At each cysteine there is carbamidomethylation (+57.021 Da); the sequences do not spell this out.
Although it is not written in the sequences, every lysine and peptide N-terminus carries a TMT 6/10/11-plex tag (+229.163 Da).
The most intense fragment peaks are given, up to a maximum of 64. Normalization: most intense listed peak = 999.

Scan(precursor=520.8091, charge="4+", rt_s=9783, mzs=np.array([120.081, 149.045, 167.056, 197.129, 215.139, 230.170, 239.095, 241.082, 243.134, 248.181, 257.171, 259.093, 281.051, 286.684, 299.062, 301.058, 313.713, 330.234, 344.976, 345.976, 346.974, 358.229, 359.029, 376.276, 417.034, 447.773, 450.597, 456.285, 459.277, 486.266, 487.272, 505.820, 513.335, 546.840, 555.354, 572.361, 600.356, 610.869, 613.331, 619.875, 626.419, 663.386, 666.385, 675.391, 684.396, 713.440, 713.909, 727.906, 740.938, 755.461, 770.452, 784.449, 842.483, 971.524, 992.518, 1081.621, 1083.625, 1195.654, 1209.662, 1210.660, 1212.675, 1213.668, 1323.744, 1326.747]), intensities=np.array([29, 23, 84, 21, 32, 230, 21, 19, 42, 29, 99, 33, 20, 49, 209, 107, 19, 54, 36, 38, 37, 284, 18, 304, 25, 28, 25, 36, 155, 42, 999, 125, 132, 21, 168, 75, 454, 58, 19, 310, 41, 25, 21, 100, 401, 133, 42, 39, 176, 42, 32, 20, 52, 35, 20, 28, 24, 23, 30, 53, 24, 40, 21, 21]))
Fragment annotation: y1 +K 376.28; y2 +H 513.34; y2²⁺ 257.17; y3 +L 626.42; y3²⁺ 313.71; y4 +E 755.46; y5²⁺ +R 456.29; y6²⁺ +V 505.82; y7²⁺ +V 555.35; y8²⁺ +E 619.88; y9²⁺ +E 684.40; y10²⁺ +L 740.94; b1 +Q 358.23; b2 +E 487.27; b3 +I 600.36; b4 +L 713.44; b5 +E 842.48; b6 +E 971.52; b9²⁺ +VVR 663.39; b10²⁺ +E 727.91; b11²⁺ +L 784.45; y5-NH3²⁺ 447.77; y7-NH3²⁺ 546.84; y8-H2O²⁺ 610.87; y9-H2O²⁺ 675.39; a1 330.23; a2 459.28; a3 572.36; int(EI-CO) 215.14; int(EE-H2O) 241.08; int(EI) 243.13; int(EE) 259.09; tag ion 230.17
Matches:
1. QEILEEVVRELHK	high, 99%
Precursor error: -1.0 ppm
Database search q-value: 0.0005

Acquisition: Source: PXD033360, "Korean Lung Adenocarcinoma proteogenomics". Sample origin: Homo sapiens. Sample conditions: material: lung tissue; clinical group: never-smoker lung adenocarcinoma without EGFR or ALK alteration; extract: tryptic peptides, high-pH reversed-phase fraction, global proteome; fraction: 7. Protease used: trypsin. Instrument: Q Exactive (fragmentation by HCD).